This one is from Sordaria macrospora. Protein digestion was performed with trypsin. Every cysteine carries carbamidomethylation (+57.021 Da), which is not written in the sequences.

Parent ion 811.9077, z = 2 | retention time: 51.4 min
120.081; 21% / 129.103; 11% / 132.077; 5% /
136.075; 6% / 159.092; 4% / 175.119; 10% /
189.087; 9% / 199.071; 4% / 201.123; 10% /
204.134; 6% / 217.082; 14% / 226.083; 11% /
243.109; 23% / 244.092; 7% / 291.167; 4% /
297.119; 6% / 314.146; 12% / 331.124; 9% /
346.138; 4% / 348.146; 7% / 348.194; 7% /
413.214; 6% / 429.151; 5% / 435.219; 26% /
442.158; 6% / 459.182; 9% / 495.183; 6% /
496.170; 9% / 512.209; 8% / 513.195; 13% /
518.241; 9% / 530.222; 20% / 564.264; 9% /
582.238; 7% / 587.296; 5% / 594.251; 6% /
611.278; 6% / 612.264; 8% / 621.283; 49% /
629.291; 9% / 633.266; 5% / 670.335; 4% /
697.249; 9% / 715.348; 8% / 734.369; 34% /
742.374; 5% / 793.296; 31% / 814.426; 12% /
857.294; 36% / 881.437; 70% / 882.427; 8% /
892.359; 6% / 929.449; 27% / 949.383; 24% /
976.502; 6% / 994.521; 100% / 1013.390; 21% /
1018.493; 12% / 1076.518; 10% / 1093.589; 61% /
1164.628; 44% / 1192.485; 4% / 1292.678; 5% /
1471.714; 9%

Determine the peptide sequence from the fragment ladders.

The precursor m/z of 811.9077 at charge 2+ translates to a neutral mass of 1621.801 Da.

The y ions, taken from the C-terminus, build up from water plus a proton (19.018):
y2 204.134: +185.116 = a mass that would fit G + K
y3 291.167: +87.033 = S
y5 435.219: +144.052 = a mass that would fit G + S
y6 564.264: +129.045 = E
y7 621.283: +57.019 = G
y8 734.369: +113.086 = L/I
y9 881.437: +147.068 = F
y10 994.521: +113.084 = L/I
y11 1093.589: +99.068 = V
y12 1164.628: +71.039 = A
y13 1292.678: +128.050 = Q
Delta mass, final y ion to intact peptide (MH+): 330.13 = residues not identified by this step

Reading the b ions from the N-terminus, with a proton (1.007) as the start:
b2 217.082: +216.075 = a mass that would fit D + T, or E + S
b3 331.124: +114.042 = N
b4 459.182: +128.058 = Q
b5 530.222: +71.040 = A
b6 629.291: +99.069 = V
b7 742.374: +113.083 = L/I

That gives <216.075>NQAVLFLGE<144.052>S<185.116>; these steps do not settle the rest. L = Leu or Ile.

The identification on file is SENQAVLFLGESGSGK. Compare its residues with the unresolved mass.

SE weighs 216.075, for the gap of 216.075.
SG weighs 144.053, for the gap of 144.052.
GK weighs 185.116, for the gap of 185.116.
Calculated mass 1621.795 Da; observed 1621.801 Da.

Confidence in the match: firm, 99%
Peak identities: [(120.081, "immonium F"), (129.103, "y1-18"), (189.087, "a2"), (199.071, "b2-18"), (204.134, "y2"), (217.082, "b2"), (226.083, "internal EN-18"), (243.109, "internal NQ"), (244.092, "internal EN"), (291.167, "y3"), (314.146, "internal NQA"), (331.124, "b3"), (413.214, "internal NQAV"), (435.219, "y5"), (442.158, "b4-17"), (459.182, "b4"), (512.209, "b5-18"), (513.195, "b5-17"), (530.222, "b5"), (564.264, "y6"), (611.278, "b6-18"), (612.264, "b6-17"), (621.283, "y7"), (629.291, "b6"), (734.369, "y8"), (742.374, "b7"), (881.437, "y9"), (976.502, "y10-18"), (994.521, "y10"), (1093.589, "y11"), (1164.628, "y12"), (1292.678, "y13")]